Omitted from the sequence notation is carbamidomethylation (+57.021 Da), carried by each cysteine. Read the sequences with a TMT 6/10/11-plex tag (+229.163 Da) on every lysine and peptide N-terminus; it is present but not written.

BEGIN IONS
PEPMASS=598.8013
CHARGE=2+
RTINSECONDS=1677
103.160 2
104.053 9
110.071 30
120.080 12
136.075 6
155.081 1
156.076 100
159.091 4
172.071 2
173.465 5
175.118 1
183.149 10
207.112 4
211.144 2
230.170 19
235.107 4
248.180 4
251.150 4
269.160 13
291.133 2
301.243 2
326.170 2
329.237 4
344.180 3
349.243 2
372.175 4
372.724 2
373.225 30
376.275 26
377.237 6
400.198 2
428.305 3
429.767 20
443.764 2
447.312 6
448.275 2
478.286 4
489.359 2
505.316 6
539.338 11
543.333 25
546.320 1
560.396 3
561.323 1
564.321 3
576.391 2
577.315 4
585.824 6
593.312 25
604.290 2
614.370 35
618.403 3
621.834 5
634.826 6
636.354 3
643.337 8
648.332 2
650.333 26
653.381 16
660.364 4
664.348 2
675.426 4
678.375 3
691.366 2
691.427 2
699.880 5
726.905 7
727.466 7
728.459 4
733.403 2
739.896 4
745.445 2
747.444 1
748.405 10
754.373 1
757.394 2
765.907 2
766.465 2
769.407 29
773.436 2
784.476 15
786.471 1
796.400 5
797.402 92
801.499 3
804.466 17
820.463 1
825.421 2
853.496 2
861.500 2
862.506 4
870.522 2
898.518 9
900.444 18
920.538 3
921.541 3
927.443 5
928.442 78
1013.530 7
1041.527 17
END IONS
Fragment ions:
156.076,y1 +H
269.160,y2 +I
400.198,y3 +M
604.290,y5 +GF
377.237,b1 +F
478.286,b2 +T
593.312,b3 +D
650.333,b4 +G
797.402,b5 +F
928.442,b6 +M
1041.527,b7 +I
251.150,y2-H2O
349.243,a1
769.407,a5
900.444,a6
1013.530,a7
104.053,immonium M
110.071,immonium H
120.080,immonium F
230.170,cleaved tag
Likeliest peptide: FTDGFMIH
Chance of being right: 99%
Also possible: none
Chemical formula: C53[13C]4H82N11[15N]O14S
Backbone bonds with an ion: 7 of 7

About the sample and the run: The biological material was derived from Thermochaetoides thermophila. The sample: strain: CGMCC 3.17990; material: mycelium; medium: CCM medium; time: 3 days growth; temperature: 30, 50 and 55 °C mixed in one TMT set; fraction: 5. The protease used was trypsin. Spectra from Q Exactive Plus, fragmentation method HCD.